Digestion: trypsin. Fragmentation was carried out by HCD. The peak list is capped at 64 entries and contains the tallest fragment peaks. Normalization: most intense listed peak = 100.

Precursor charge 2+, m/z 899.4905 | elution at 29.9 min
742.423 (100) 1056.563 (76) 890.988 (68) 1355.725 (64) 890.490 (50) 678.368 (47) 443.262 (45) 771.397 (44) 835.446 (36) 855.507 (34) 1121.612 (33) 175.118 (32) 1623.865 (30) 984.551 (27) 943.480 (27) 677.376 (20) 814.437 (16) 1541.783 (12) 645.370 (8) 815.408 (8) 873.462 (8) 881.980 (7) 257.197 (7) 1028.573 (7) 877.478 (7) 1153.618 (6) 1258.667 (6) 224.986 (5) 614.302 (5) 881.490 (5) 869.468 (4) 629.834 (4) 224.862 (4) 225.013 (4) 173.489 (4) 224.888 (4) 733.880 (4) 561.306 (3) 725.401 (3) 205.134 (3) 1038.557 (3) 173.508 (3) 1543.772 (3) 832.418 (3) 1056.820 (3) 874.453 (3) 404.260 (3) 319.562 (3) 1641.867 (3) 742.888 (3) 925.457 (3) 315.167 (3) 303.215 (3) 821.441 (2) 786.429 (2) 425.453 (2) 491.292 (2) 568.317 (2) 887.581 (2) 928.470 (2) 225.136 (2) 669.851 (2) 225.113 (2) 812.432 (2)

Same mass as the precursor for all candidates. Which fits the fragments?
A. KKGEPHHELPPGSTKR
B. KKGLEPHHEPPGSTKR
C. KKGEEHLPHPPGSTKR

KKGEPHHELPPGSTKR, listed as A. Matched ions (b and y): 27 for A, 15 for B and 18 for C.

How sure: confident, 99%
Fragment assignments: 175.118 [y1]; 257.197 [b2]; 303.215 [y2]; 315.167 [int KGE]; 404.260 [y3]; 443.262 [b4]; 491.292 [y4]; 561.306 [y10²⁺]; 614.302 [int PHHEL]; 629.834 [y11²⁺]; 645.370 [y6]; 669.851 [y12-NH3²⁺]; 677.376 [b6]; 678.368 [y12²⁺]; 725.401 [y7-NH3]; 733.880 [y13-H2O²⁺]; 742.423 [y7]; 742.888 [y13²⁺]; 771.397 [y14²⁺]; 812.432 [b15²⁺]; 814.437 [b7]; 835.446 [y15²⁺]; 855.507 [y8]; 890.490 [p-H2O²⁺]; 890.988 [p-NH3²⁺]; 925.457 [b8-H2O]; 943.480 [b8]; 984.551 [y9]; 1028.573 [a9]; 1038.557 [b9-H2O]; 1056.563 [b9]; 1121.612 [y10]; 1153.618 [b10]; 1258.667 [y11]; 1355.725 [y12]; 1541.783 [y14]; 1623.865 [b15]